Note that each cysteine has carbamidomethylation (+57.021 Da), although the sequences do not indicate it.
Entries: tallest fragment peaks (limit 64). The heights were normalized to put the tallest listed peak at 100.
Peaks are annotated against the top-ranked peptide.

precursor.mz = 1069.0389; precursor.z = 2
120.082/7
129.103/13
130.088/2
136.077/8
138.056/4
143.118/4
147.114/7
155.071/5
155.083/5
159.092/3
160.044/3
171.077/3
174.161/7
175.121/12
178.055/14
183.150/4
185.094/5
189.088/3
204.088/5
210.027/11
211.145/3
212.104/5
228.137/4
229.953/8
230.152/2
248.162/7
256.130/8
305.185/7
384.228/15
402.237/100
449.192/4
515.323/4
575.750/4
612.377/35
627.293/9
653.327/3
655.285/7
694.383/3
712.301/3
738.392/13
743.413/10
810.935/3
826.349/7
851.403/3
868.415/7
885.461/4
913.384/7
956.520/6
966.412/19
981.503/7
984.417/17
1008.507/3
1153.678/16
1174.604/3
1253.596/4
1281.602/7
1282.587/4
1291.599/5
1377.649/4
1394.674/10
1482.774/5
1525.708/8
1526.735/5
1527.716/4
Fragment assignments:
ion	m/z
y1-H2O	129.103
y1-NH3	130.088
y1	147.114
internal-PG	155.083
b2-H2O	171.077
internal-PL-CO	183.150
internal-PS	185.094
b2	189.088
internal-PL	211.145
y2-H2O	230.152
y2	248.162
internal-SAP	256.130
y3	305.185
y4-H2O	384.228
y4	402.237
y5	515.323
b12-H2O^2	575.750
y6	612.377
a6	627.293
b6	655.285
b7	712.301
y7	743.413
b8	826.349
b9	913.384
b10-H2O	966.412
b10	984.417
y11	1153.678
a13	1253.596
b13	1281.602
b14-NH3	1377.649
b14	1394.674
b15	1525.708
Call: TSNSQHGNSAPSLLMPLPGTK (prob. 99%)
Mods: none
Chemical formula: C90H149N27O31S
Precursor mass error: -0.0 ppm
Backbone bonds with an ion: 14 of 20
Taxon: Homo sapiens

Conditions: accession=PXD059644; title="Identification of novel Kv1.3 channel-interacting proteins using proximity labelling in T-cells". Species of origin: Homo sapiens. Digestion was done with trypsin. Source instrument: Q Exactive. The peak lists were processed by MaxQuant, which moves fragments of known charge to their 1+ m/z.